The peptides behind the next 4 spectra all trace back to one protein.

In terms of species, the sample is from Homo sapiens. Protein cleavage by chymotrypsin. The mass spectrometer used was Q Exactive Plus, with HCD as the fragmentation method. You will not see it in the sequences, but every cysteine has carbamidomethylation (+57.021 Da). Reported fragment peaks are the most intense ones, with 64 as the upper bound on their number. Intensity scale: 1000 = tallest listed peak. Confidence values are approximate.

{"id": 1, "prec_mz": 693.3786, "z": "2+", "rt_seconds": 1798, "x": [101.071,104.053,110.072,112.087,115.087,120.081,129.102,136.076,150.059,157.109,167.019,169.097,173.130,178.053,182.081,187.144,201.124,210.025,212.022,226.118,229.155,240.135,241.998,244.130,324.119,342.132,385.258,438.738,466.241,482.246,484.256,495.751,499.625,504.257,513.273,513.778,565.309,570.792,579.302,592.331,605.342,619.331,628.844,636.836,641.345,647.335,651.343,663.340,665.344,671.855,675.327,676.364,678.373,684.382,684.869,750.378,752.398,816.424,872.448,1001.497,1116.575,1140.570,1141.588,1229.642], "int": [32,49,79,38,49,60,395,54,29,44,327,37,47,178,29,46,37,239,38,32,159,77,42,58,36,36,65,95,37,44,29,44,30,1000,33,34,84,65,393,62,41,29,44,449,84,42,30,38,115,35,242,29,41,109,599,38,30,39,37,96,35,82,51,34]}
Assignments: 101.071 is imm(Q) | 112.087 is imm(R-17) | 229.155 is y2 | 385.258 is y3 | 570.792 is b10-17^2 | 579.302 is b10^2 | 684.382 is prec-18^2 | 684.869 is prec-17^2 | 816.424 is y7 | 872.448 is b8 | 1001.497 is b9 | 1116.575 is y10 | 1140.570 is b10-17 | 1229.642 is y11
Putative peptide: RLNSVQSSERPL (prob. 99%)

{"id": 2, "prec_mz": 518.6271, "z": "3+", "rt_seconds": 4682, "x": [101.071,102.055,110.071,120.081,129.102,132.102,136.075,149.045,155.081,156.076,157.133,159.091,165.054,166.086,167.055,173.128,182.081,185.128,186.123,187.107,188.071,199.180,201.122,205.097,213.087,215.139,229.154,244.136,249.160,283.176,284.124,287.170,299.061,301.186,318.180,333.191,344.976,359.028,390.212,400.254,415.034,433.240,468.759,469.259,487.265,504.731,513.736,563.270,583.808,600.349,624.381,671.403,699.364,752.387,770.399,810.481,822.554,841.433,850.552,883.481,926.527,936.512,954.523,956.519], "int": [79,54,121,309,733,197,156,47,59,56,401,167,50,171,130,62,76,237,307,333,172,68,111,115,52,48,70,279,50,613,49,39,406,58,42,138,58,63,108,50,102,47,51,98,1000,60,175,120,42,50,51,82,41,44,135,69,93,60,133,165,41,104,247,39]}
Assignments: 157.133 is a2 | 159.091 is imm(W) | 185.128 is b2 | 205.097 is y1 | 244.136 is y4^2 | 283.176 is internal PGK | 284.124 is internal PDA | 287.170 is internal TGK | 333.191 is y2 | 390.212 is y3 | 400.254 is internal TGKL | 433.240 is b9-18^2 | 468.759 is b10-18^2 | 487.265 is y4 | 600.349 is y5 | 671.403 is b7 | 883.481 is b9 | 926.527 is a10 | 936.512 is b10-18 | 954.523 is b10
Putative peptide: LATGKLSPDAIPGKW (prob. 99%)

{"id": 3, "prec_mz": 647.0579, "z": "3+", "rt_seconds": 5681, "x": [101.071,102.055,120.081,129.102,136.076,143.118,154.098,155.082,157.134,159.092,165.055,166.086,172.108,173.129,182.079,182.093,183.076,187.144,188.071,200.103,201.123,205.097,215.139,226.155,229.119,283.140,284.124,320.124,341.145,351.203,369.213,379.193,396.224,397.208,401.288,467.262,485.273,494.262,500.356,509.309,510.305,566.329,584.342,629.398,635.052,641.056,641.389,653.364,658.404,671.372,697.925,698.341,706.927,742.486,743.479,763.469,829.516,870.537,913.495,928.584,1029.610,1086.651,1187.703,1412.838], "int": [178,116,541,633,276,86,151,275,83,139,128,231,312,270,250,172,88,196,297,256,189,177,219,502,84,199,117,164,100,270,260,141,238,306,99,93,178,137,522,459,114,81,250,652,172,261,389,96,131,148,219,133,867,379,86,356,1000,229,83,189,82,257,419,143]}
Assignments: 101.071 is a1 | 102.055 is imm(E) | 172.108 is a2 | 173.129 is internal TV-28 | 182.093 is b2-18 | 183.076 is b2-17 | 187.144 is internal TI-28 | 200.103 is b2 | 201.123 is internal TV | 215.139 is internal TI | 226.155 is internal PK | 229.119 is internal EV | 283.140 is b3-18 | 284.124 is b3-17 | 396.224 is b4-18 | 397.208 is b4-17 | 401.288 is y3 | 485.273 is internal PKTGT | 500.356 is y4 | 509.309 is b5-18 | 584.342 is internal PKTGTV | 629.398 is y5 | 641.056 is prec-18^3 | 641.389 is prec-17^3 | 658.404 is y12^2 | 697.925 is y13-18^2 | 706.927 is y13^2 | 742.486 is y6 | 763.469 is y14^2 | 829.516 is y7 | 870.537 is y16^2 | 928.584 is y8 | 1086.651 is y10 | 1187.703 is y11 | 1412.838 is y13
Putative peptide: QATILPKTGTVSLEVRLL (prob. 99%)

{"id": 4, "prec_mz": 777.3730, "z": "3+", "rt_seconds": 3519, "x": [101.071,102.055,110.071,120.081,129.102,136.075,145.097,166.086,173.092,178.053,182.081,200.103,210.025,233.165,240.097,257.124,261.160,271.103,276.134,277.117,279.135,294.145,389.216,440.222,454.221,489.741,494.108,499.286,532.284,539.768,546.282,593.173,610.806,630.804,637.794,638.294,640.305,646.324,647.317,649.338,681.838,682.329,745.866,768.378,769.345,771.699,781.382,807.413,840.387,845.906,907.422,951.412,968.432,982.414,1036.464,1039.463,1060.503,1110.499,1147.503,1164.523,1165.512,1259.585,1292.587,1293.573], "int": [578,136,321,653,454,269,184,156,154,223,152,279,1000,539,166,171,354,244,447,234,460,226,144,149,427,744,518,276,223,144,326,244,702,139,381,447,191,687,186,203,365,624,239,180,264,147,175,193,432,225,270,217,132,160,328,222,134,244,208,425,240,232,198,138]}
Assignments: 101.071 is imm(Q) | 102.055 is imm(E) | 110.071 is imm(H) | 145.097 is a2 | 173.092 is b2 | 271.103 is y2 | 454.221 is b8^2 | 489.741 is b9^2 | 546.282 is b10^2 | 610.806 is b11^2 | 640.305 is y5 | 646.324 is b12^2 | 681.838 is b13^2 | 682.329 is b6 | 745.866 is b14^2 | 769.345 is y6 | 771.699 is prec-17^3 | 781.382 is b15^2 | 840.387 is y7 | 845.906 is b16^2 | 907.422 is b8 | 951.412 is y8-17 | 968.432 is y8 | 1039.463 is y9 | 1110.499 is y10
Putative peptide: TATDRHPQALEAAQAELQQHD (prob. 99%)

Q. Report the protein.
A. Fatty acid synthase (FASN, P49327).